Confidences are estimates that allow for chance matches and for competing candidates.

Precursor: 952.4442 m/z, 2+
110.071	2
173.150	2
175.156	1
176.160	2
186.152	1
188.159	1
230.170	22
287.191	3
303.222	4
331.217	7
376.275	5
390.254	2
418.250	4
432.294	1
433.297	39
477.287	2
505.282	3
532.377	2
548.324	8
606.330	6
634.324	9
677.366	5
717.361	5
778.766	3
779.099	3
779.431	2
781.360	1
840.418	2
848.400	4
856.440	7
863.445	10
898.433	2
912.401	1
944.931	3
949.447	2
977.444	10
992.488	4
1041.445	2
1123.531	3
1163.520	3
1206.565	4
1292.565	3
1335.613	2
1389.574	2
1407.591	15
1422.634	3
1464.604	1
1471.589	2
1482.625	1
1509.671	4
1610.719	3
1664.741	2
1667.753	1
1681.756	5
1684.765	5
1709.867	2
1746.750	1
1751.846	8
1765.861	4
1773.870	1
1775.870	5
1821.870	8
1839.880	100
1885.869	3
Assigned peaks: 376.275 = y1 | 433.297 = y2 | 548.324 = y3 | 677.366 = y4 | 863.445 = y5 | 992.488 = y6 | 1123.531 = y7 | 331.217 = b1 | 418.250 = b2 | 505.282 = b3 | 634.324 = b4 | 781.360 = b5 | 912.401 = b6 | 1041.445 = b7 | 1471.589 = b10 | 1206.565 = y8-CH4SO | 1335.613 = y9-CH4SO | 1422.634 = y10-CH4SO | 1509.671 = y11-CH4SO | 717.361 = b5-CH4SO | 848.400 = b6-CH4SO | 977.444 = b7-CH4SO | 1163.520 = b8-CH4SO | 1292.565 = b9-CH4SO | 1407.591 = b10-CH4SO | 303.222 = a1 | 390.254 = a2 | 477.287 = a3 | 606.330 = a4 | 230.170 = intact tag
Sequences that fit:
#1 (tmt)-TSSEM(ox)MEWEDGK(tmt) (confident)
Formula: C74[13C]8H128N16[15N]2O29S2 | Matched intensity: 50% | Bonds covered: 11 of 11 | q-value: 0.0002 | Organism: Staphylococcus aureus

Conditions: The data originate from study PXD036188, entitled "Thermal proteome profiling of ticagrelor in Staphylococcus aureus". The material is from Staphylococcus aureus. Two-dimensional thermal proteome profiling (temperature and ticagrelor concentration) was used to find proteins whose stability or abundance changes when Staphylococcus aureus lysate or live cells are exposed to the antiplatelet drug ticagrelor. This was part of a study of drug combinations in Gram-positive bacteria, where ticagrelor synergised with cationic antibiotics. Recorded for this sample: tmt mix: ticagrelor doses and temperatures (2D thermal proteome profiling). Protein digestion was performed with trypsin. Instrument of acquisition: Q Exactive.